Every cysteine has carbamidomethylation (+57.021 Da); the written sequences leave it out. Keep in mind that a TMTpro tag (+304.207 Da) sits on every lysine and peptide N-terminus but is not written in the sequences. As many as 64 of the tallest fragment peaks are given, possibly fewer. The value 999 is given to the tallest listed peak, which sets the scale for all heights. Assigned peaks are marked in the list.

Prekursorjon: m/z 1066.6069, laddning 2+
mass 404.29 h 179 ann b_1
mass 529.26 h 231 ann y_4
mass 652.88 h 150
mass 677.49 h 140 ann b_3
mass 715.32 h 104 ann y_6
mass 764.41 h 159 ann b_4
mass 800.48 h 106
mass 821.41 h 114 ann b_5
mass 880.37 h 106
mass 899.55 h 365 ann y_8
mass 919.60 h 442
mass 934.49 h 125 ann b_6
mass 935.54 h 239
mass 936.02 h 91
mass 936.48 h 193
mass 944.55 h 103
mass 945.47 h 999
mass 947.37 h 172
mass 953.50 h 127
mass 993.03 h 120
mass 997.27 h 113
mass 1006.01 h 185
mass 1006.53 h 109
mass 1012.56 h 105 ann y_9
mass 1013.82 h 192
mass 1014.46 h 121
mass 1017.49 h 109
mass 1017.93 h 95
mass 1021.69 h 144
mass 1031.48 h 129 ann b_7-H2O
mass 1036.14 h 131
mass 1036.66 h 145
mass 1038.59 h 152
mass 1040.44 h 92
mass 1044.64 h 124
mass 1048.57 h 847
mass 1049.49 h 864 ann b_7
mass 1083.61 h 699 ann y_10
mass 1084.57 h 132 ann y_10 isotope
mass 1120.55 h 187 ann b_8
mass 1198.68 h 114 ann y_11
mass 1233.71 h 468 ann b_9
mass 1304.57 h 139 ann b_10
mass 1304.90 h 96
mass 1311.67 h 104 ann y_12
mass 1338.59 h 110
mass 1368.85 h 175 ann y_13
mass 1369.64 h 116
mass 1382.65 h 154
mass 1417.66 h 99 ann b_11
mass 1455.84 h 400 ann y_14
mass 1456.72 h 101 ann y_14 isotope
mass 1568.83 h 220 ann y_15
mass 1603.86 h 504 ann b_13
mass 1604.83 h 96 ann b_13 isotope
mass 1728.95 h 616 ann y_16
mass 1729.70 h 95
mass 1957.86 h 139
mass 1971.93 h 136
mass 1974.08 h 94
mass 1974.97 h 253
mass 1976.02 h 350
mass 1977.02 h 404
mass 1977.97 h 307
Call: VCLSGLDAIALADQLIR (confidence 0.99)
PTMs: only the fixed ones | Elemental formula: C87[13C]7H163N23[15N]2O28S | Calculated mass: 2131.1996 Da | Precursor error: -0.1 ppm | Backbone bonds with an ion: 12 of 16 | Observed mass: 2131.199 Da | Stretches of unproven order: A12-D13, Q14-R17

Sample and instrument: The sample material stems from Streptomyces formicae. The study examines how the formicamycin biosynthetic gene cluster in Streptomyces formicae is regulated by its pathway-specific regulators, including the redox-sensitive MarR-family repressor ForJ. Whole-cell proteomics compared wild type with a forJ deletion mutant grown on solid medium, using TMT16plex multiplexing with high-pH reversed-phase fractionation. Digested with trypsin. The fragmentation method was CID, and the measurements were made on Orbitrap Eclipse. MS2 resolution: low (0.5 m/z tolerance).